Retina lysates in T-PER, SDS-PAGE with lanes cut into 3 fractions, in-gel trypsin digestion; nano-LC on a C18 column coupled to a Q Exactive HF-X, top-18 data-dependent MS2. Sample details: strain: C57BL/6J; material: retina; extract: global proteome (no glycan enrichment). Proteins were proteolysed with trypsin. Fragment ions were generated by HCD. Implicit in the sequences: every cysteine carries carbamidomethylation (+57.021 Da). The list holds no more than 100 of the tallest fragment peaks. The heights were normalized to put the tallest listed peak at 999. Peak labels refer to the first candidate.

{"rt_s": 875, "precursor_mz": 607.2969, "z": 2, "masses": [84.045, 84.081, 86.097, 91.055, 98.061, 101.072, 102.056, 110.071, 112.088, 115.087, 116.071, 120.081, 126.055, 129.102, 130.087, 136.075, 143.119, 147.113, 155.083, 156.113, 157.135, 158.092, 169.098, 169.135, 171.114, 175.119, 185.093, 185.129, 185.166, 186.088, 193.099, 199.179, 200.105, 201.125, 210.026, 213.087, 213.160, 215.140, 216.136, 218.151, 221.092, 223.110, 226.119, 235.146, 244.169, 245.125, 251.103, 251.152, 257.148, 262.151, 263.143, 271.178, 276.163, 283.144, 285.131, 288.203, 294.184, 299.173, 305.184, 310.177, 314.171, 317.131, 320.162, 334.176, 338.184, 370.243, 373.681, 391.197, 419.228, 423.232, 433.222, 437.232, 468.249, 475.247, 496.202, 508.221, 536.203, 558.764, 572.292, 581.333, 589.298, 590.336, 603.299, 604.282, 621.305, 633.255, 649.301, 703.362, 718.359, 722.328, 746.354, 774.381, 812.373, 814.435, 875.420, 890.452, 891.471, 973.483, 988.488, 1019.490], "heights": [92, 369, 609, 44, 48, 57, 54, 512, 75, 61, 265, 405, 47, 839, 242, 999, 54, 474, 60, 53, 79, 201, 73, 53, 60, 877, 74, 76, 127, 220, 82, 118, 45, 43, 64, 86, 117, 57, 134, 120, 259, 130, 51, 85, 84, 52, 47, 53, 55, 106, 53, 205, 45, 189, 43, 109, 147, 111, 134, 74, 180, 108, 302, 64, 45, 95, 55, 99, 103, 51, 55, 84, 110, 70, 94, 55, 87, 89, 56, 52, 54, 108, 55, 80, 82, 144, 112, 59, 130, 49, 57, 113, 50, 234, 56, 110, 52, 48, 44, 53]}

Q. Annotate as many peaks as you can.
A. 84.08 K-NH3 immonium, 86.10 L/I immonium, 110.07 H immonium, 129.10 y1-H2O, 130.09 y1-NH3, 136.08 Y immonium, 147.11 y1, 201.13 y2-NH3, 218.15 y2, 305.18 y3, 317.13 b6++, 373.68 b7++, 468.25 y4, 496.20 b5, 558.76 y10++, 581.33 y5, 633.26 b6, 649.30 internal PDADHL, 718.36 a7, 746.35 b7, 1019.49 y9

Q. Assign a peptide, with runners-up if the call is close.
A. PPDADHLYSAK
Reliability: 99%

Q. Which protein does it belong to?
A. Cell division cycle and apoptosis regulator protein 1 (Ccar1, Q8CH18), residues 435 to 445.

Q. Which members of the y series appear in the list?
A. y1, y2, y3, y4, y5, y9 and y10.

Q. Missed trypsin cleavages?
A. No, none.

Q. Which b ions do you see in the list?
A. b5, b6 and b7.